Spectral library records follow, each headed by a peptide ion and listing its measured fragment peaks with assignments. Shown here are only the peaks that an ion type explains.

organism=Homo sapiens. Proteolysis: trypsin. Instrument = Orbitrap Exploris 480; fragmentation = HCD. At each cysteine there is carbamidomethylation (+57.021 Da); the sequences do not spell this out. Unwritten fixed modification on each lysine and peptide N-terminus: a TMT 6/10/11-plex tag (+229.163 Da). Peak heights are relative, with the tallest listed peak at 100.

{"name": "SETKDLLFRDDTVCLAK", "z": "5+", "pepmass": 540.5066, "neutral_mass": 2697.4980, "mass_to_charge": [120.080, 133.043, 230.169, 376.275, 447.312, 510.292, 560.396, 566.834, 593.661, 623.376, 623.877, 627.344, 627.677, 660.370, 660.701, 713.711, 720.428, 889.985, 890.487, 897.984], "rel_int": [3, 49, 17, 65, 100, 23, 29, 8, 40, 7, 7, 22, 48, 11, 23, 4, 8, 3, 6, 4], "ann": ["immonium F", "immonium C(cam)", "whole tag", "y1", "y2", "b5(2+)", "y3", "b6(2+)", "b11(3+)", "b7(2+)", "b7(2+) 13C", "b12(3+)", "b12(3+) 13C", "b13(3+)", "b13(3+) 13C", "b14(3+)", "y4", "b11(2+)", "b11(2+) 13C", "y13(2+)"]}
Confidence in the match: firm

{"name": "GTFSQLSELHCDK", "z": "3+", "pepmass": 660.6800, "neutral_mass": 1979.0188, "mass_to_charge": [110.071, 120.081, 198.087, 199.071, 216.098, 217.081, 223.155, 230.170, 251.151, 298.096, 376.276, 388.239, 394.699, 451.241, 491.302, 507.309, 535.307, 559.276, 604.328, 622.340, 651.333, 722.403, 732.391, 750.398, 788.392, 835.482, 863.482, 901.475, 922.514, 932.502, 950.515, 1030.510, 1051.562, 1061.549, 1079.556, 1117.542, 1164.638, 1192.643], "rel_int": [86, 5, 3, 3, 3, 4, 3, 26, 6, 6, 42, 9, 39, 5, 34, 3, 25, 4, 9, 24, 100, 11, 5, 61, 39, 4, 20, 11, 3, 9, 18, 4, 10, 11, 40, 9, 6, 16], "ann": ["immonium H", "immonium F", "int SQ-H2O", "int SE-H2O", "int SQ", "int SE", "int LH-CO", "whole tag", "int LH", "int HC", "y1", "b2", "y4(2+)", "y5(2+)", "y2", "a3", "b3", "y7(2+)", "b4-H2O", "b4", "y3", "a5", "b5-H2O", "b5", "y4", "a6", "b6", "y5", "a7", "b7-H2O", "b7", "y6", "a8", "b8-H2O", "b8", "y7", "a9", "b9"]}
Confidence in the match: firm